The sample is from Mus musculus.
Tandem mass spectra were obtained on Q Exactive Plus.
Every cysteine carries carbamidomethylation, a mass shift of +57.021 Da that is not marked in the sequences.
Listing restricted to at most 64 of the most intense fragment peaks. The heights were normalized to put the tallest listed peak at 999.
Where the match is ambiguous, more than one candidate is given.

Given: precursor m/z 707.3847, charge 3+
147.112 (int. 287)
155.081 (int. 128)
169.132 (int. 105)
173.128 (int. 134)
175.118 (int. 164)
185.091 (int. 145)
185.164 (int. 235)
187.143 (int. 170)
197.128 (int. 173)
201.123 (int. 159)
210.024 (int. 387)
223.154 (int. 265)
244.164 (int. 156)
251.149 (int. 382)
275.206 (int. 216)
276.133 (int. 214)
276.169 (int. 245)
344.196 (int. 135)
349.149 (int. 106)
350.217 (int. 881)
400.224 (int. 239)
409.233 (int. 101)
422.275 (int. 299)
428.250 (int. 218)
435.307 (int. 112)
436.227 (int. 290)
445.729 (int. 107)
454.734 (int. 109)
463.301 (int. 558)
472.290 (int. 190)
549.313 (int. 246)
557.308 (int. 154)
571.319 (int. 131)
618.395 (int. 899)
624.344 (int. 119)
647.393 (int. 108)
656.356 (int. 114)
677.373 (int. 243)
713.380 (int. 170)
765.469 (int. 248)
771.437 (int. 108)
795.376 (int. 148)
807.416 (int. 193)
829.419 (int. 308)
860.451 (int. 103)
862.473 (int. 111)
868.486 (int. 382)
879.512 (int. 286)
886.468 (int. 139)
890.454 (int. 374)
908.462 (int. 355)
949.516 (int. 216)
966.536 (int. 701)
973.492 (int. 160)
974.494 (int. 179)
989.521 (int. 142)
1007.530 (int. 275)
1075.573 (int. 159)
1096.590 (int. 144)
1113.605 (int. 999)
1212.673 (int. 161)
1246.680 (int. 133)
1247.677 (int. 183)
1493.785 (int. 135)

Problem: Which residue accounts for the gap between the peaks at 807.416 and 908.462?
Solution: gap=101.046; residue=threonine (T); residue mass=101.048

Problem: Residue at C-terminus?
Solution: Lysine [K].

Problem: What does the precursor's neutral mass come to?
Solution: 2119.132 Da [(m/z − 1.00728) × 3].

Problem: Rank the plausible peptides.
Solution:
- LVHLPSCTVFSNFPVFKK	very high

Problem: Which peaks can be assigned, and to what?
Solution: 147.112 -> y1+, 169.132 -> internal-PV-CO, 173.128 -> internal-TV-CO, 185.091 -> internal-PS, 185.164 -> a2+, 197.128 -> internal-PV, 201.123 -> internal-TV, 223.154 -> internal-HL-CO, 251.149 -> internal-HL, 275.206 -> y2+, 276.169 -> internal-FK, 344.196 -> internal-FPV, 349.149 -> internal-FSN, 350.217 -> b3+, 422.275 -> y3+, 435.307 -> a4+, 445.729 -> b8-H2O++, 454.734 -> b8++, 463.301 -> b4+, 472.290 -> internal-PVFK, 557.308 -> y9++, 618.395 -> y5+, 765.469 -> y6+, 807.416 -> b7+, 829.419 -> y14++, 862.473 -> y7-NH3+, 879.512 -> y7+, 890.454 -> b8-H2O+, 908.462 -> b8+, 949.516 -> y8-NH3+, 966.536 -> y8+, 989.521 -> b9-H2O+, 1007.530 -> b9+, 1113.605 -> y9+, 1212.673 -> y10+

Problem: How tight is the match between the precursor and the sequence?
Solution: The computed m/z is 707.3836; the error is therefore +1.6 ppm.

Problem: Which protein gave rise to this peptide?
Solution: U3 small nucleolar RNA-associated protein 18 homolog (Utp18, Q5SSI6), residues 497 to 514.